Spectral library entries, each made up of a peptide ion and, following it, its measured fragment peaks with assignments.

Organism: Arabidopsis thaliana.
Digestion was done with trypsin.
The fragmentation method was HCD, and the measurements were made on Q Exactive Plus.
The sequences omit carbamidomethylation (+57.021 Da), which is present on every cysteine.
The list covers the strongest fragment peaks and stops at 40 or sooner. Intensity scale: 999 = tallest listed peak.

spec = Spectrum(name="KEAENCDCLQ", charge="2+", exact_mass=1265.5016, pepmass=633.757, peaks=[(101.071, 149, "immonium Q"), (102.055, 99, "immonium E"), (110.072, 97), (129.102, 293), (130.050, 854, "y1-NH3"), (133.043, 188, "immonium C(cam)"), (147.077, 999, "y1"), (147.113, 110), (153.066, 77), (158.060, 142), (173.092, 104), (175.119, 181), (240.134, 99, "b2-H2O"), (246.126, 87), (258.145, 107, "b2"), (260.161, 108, "y2"), (275.080, 69, "int. NC"), (276.065, 80, "int. CD"), (278.152, 104), (312.096, 125), (329.182, 88, "b3"), (330.107, 113), (339.128, 67), (367.197, 78), (369.159, 99), (436.095, 77, "int. CDC"), (458.217, 125), (462.237, 101), (519.261, 226), (522.230, 140), (730.305, 81), (732.295, 67, "b6"), (748.317, 89), (801.342, 109), (819.362, 183), (847.323, 173, "b7"), (900.401, 82), (916.341, 106), (918.426, 129), (1007.357, 126, "b8")])
Confidence in the match: 99%

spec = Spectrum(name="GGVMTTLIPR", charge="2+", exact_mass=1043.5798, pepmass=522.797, peaks=[(101.071, 104), (102.055, 173), (104.053, 398, "immonium M"), (110.071, 259), (112.087, 97, "immonium R-NH3"), (115.087, 105), (120.081, 575), (129.102, 732), (130.086, 203), (136.075, 427), (147.113, 245), (159.092, 114), (160.079, 114), (169.097, 122), (173.128, 145), (175.119, 531, "y1"), (186.123, 167, "a3"), (197.128, 120, "int. TL-H2O"), (199.180, 197), (201.123, 150), (214.118, 691, "b3"), (215.139, 191, "int. TL"), (217.081, 109), (217.133, 153), (225.098, 148), (233.095, 119, "int. MT"), (251.102, 139), (252.130, 118), (255.144, 444, "y2-NH3"), (269.160, 99), (272.171, 679, "y2"), (298.176, 141), (372.164, 180), (385.255, 257, "y3"), (498.339, 339, "y4"), (599.386, 640, "y5"), (700.434, 999, "y6"), (714.316, 128), (813.474, 133), (831.474, 521, "y7")])
Confidence in the match: 99%

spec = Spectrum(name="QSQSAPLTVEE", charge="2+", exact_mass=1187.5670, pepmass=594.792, peaks=[(101.072, 198, "a1"), (102.056, 220, "immonium E"), (120.081, 98), (129.066, 84), (130.050, 321, "y1-H2O"), (148.061, 394, "y1"), (173.129, 245, "int. TV-CO"), (175.119, 148), (183.149, 155, "int. PL-CO"), (195.077, 87), (198.088, 157, "b2-H2O"), (199.072, 73, "b2-NH3"), (201.124, 308, "int. TV"), (211.144, 180, "int. PL"), (213.087, 97), (216.098, 174, "b2"), (229.119, 206, "int. VE"), (241.082, 604), (259.093, 999, "y2-H2O"), (269.125, 114, "int. QSA-H2O"), (277.103, 129, "y2"), (287.135, 78, "int. QSA"), (294.181, 526, "int. PLT-H2O"), (309.119, 119), (312.192, 232, "int. PLT"), (326.145, 86, "b3-H2O"), (327.130, 107, "b3-NH3"), (344.157, 68, "b3"), (356.157, 97), (393.252, 82), (396.152, 246), (398.204, 77), (414.165, 73, "b4-NH3"), (466.205, 133), (467.189, 162), (484.215, 288, "b5-H2O"), (485.203, 80, "b5-NH3"), (502.227, 222, "b5"), (777.392, 91), (795.399, 85, "b8-H2O")])
Confidence in the match: 99%